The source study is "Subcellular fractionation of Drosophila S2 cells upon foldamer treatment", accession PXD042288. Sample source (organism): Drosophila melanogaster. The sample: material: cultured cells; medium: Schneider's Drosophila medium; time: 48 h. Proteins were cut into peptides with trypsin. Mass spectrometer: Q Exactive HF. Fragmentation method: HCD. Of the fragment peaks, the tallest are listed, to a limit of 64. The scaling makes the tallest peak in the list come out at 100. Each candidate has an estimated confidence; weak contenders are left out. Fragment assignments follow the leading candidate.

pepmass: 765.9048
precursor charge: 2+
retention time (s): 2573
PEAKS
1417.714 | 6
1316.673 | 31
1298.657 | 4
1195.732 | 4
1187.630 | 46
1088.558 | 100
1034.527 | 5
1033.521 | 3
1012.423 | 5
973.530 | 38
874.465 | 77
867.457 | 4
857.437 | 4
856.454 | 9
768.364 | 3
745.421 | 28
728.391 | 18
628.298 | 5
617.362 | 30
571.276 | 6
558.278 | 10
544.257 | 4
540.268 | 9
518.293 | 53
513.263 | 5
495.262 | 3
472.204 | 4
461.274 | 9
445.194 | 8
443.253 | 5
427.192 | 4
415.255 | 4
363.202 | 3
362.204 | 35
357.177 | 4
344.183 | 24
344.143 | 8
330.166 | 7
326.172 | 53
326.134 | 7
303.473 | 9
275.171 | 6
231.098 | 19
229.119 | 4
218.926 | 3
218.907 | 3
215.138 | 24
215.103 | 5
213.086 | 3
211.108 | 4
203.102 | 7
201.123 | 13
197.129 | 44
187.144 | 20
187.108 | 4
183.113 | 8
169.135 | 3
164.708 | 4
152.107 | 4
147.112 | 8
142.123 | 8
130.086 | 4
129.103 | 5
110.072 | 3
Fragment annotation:
y1 +K 147.112
y3 +GA 275.171
y4 +S 362.204
y5 +V 461.274
y6 +G 518.293
y7 +V 617.362
y8 +Q 745.421
y9 +E 874.465
y10 +V 973.530
y11 +D 1088.558
y12 +V 1187.630
y13 +E 1316.673
y14 +T 1417.714
b2 +LT 215.138
b3 +E 344.183
b4 +V 443.253
b5 +D 558.278
y1-H2O 129.103
y1-NH3 130.086
y2-NH3 201.123
y8-NH3 728.391
y9-H2O 856.454
y9-NH3 857.437
y13-H2O 1298.657
b2-H2O 197.129
b3-H2O 326.172
b5-H2O 540.268
a2 187.144
a4 415.255
int VS 187.108
int TE-CO 203.102
int EV-H2O 211.108
int TE-H2O 213.086
int VD 215.103
int EV 229.119
int TE 231.098
int EVD-H2O 326.134
int TEV 330.166
int EVD 344.143
int VEQ 357.177
int TEVD 445.194
int DVEQ 472.204
Possible peptides:
1) LTEVDVEQVGVSGAK	confident, 99%
Chemical formula: C65H111N17O25
Bonds covered: 13 of 14
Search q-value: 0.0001
Observed mass: 1529.795 Da